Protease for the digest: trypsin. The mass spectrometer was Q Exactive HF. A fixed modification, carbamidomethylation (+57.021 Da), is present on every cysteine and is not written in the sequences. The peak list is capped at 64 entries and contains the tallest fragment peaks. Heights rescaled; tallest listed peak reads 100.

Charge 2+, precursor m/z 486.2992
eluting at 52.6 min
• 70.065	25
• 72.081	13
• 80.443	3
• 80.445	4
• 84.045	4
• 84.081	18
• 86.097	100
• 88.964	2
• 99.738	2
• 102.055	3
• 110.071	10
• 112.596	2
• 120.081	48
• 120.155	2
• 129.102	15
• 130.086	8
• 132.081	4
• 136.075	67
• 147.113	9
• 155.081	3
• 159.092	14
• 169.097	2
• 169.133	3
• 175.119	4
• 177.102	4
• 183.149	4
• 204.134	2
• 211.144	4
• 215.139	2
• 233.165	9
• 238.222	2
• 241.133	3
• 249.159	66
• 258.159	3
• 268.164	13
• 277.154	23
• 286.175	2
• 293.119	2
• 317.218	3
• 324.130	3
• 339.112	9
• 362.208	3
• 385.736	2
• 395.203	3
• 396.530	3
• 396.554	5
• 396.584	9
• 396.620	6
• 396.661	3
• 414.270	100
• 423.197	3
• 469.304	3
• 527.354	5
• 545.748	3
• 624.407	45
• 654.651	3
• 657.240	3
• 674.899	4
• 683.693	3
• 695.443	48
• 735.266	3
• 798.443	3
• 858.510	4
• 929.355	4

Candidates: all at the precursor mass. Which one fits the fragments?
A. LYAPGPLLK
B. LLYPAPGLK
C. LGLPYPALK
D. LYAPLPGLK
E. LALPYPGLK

The peptide is LYAPLPGLK (D). b and y ions matched: 6 for A, 4 for B, 2 for C, 8 for D and 4 for E.

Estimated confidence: 99%
Annotated peaks: immonium P = 70.07, immonium K-NH3 = 84.08, immonium L/I = 86.10, y1-H2O = 129.10, y1-NH3 = 130.09, immonium Y = 136.08, y1 = 147.11, internal-PG = 155.08, internal-AP = 169.10, internal-PL-CO = 183.15, internal-PL = 211.14, a2 = 249.16, internal-LPG = 268.16, b2 = 277.15, y3 = 317.22, y4 = 414.27, y5 = 527.35, y6 = 624.41, y7 = 695.44, y8 = 858.51